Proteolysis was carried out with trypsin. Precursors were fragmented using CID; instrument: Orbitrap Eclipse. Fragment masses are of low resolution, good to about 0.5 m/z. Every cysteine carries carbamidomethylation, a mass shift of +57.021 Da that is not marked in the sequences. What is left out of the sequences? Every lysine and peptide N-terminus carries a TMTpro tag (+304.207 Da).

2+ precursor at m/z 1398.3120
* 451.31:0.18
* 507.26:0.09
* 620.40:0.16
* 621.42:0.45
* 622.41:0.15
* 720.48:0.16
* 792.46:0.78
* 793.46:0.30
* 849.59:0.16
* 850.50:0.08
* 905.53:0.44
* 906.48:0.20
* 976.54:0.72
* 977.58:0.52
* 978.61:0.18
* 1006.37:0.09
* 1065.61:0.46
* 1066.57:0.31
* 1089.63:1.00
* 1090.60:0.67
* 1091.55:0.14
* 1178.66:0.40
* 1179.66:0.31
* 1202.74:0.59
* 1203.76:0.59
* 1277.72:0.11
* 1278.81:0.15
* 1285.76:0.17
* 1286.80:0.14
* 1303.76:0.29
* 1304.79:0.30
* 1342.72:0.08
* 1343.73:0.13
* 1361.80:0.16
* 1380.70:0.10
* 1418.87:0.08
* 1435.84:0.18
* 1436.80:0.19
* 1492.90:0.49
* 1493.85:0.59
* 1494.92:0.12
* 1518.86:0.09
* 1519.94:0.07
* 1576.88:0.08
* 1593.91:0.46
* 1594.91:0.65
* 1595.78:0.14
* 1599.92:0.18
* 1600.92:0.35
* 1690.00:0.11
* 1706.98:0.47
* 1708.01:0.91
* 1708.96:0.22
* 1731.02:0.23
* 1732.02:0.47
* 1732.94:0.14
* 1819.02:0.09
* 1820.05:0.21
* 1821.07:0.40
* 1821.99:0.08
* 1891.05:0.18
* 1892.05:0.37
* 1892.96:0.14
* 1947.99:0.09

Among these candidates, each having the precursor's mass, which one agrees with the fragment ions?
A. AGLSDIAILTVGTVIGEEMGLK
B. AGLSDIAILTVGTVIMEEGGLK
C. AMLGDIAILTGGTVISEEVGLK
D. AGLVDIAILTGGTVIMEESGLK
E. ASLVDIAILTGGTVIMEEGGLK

(C)
Series b and y, matched ions: 3 for A, 3 for B, 24 for C, 2 for D and 8 for E.

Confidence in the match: 99%
Fragment annotation: 451.31 = y1, 507.26 = b2, 620.40 = b3, 621.42 = y3, 622.41 = y3 13C, 720.48 = y4, 792.46 = b5, 793.46 = b5 13C, 849.59 = y5, 850.50 = y5 13C, 905.53 = b6, 906.48 = b6 13C, 976.54 = b7, 977.58 = b7 13C, 978.61 = y6, 1065.61 = y7, 1066.57 = y7 13C, 1089.63 = b8, 1090.60 = b8 13C, 1178.66 = y8, 1179.66 = y8 13C, 1202.74 = b9, 1277.72 = y9, 1285.76 = b10-H2O, 1286.80 = b10-H2O 13C, 1303.76 = b10, 1342.72 = b11-H2O, 1361.80 = y10-NH3, 1418.87 = y11-NH3, 1435.84 = y11, 1436.80 = y11 13C, 1492.90 = y12, 1518.86 = b13, 1519.94 = b13 13C, 1576.88 = y13-NH3, 1593.91 = y13, 1599.92 = b14-H2O, 1690.00 = y14-NH3, 1706.98 = y14, 1731.02 = b15, 1820.05 = y15, 1891.05 = y16